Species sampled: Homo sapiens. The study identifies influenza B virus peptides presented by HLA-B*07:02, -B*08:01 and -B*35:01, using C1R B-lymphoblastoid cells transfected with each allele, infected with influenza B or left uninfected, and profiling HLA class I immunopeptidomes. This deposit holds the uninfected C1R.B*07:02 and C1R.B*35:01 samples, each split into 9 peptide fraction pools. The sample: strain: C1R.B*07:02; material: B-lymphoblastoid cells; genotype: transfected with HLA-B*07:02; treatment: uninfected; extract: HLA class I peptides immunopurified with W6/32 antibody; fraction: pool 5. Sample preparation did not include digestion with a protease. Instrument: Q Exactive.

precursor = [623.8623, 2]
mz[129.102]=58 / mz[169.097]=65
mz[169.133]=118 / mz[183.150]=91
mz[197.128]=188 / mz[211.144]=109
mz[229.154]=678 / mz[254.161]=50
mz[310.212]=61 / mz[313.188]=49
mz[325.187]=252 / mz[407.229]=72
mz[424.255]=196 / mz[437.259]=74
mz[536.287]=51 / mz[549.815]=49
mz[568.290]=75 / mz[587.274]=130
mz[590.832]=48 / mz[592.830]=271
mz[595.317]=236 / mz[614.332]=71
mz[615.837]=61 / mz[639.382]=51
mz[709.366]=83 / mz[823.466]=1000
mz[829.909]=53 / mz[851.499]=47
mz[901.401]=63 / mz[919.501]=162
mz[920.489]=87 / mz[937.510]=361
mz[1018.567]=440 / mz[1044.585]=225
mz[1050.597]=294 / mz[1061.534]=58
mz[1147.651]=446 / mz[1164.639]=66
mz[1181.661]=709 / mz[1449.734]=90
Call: VPLNPSKGGPAPL 99%
Mods: none
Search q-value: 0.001
Measured neutral mass: 1245.710 Da
Stretches of unproven order: P5-S6, K7-A11, P12-L13
Annotation:
mz[129.102]=58 = n/a / mz[169.097]=65 = int(PA)
mz[169.133]=118 = a2 / mz[183.150]=91 = n/a
mz[197.128]=188 = b2 / mz[211.144]=109 = y2-18
mz[229.154]=678 = y2 / mz[254.161]=50 = n/a
mz[310.212]=61 = b3 / mz[313.188]=49 = int(PSK)
mz[325.187]=252 = int(PLN) / mz[407.229]=72 = b4-17
mz[424.255]=196 = b4 / mz[437.259]=74 = n/a
mz[536.287]=51 = n/a / mz[549.815]=49 = n/a
mz[568.290]=75 = n/a / mz[587.274]=130 = n/a
mz[590.832]=48 = n/a / mz[592.830]=271 = n/a
mz[595.317]=236 = n/a / mz[614.332]=71 = n/a
mz[615.837]=61 = n/a / mz[639.382]=51 = y7
mz[709.366]=83 = n/a / mz[823.466]=1000 = y9
mz[829.909]=53 = n/a / mz[851.499]=47 = n/a
mz[901.401]=63 = n/a / mz[919.501]=162 = y10-18
mz[920.489]=87 = y10-17 / mz[937.510]=361 = y10
mz[1018.567]=440 = b11 / mz[1044.585]=225 = n/a
mz[1050.597]=294 = y11 / mz[1061.534]=58 = n/a
mz[1147.651]=446 = y12 / mz[1164.639]=66 = n/a
mz[1181.661]=709 = n/a / mz[1449.734]=90 = n/a